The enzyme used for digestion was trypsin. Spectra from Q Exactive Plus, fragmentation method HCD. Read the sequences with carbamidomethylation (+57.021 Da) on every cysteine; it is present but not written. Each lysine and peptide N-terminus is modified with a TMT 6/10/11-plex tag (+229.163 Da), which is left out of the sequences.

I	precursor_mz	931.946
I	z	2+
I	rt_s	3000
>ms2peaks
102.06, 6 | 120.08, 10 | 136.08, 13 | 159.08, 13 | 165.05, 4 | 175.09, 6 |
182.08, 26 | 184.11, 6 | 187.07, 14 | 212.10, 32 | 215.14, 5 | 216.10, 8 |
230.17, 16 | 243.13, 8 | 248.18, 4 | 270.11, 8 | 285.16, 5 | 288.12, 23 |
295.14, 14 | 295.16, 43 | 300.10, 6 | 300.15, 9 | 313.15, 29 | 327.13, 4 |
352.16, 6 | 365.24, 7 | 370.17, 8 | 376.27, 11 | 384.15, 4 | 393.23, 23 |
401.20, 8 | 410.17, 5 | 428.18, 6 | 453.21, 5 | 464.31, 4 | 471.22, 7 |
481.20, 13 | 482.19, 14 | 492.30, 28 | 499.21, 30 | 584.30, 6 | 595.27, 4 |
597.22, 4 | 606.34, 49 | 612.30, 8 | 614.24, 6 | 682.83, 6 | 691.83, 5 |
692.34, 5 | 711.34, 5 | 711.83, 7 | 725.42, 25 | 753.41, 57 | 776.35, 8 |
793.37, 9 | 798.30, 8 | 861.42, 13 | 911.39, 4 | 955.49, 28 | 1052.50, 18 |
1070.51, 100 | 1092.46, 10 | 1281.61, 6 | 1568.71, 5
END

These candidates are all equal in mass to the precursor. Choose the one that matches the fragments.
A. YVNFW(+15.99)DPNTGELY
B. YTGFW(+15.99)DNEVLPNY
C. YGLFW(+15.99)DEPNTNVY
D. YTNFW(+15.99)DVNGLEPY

Answer A: YVNFW(+15.99)DPNTGELY.

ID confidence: 90%
Fragment ions: 102.06 [E immonium]; 120.08 [F immonium]; 136.08 [Y immonium]; 159.08 [internal-TG]; 182.08 [y1]; 184.11 [internal-PN-CO]; 187.07 [internal-GE]; 212.10 [internal-PN]; 215.14 [internal-EL-CO]; 216.10 [internal-NT]; 230.17 [tag ion]; 243.13 [internal-EL]; 270.11 [internal-TGE-H2O]; 288.12 [internal-TGE]; 295.14 [internal-PNT-H2O]; 295.16 [y2]; 300.15 [internal-GEL]; 313.15 [internal-PNT]; 327.13 [internal-DPN]; 365.24 [a1]; 370.17 [internal-PNTG]; 393.23 [b1]; 401.20 [internal-TGEL]; 428.18 [internal-DPNT]; 464.31 [a2]; 492.30 [b2]; 499.21 [internal-PNTGE]; 606.34 [b3]; 612.30 [internal-PNTGEL]; 725.42 [a4]; 753.41 [b4]; 793.37 [y7]; 955.49 [b5]; 1052.50 [b6-H2O]; 1070.51 [b6]; 1092.46 [y9-H2O]; 1281.61 [b8]; 1568.71 [b11]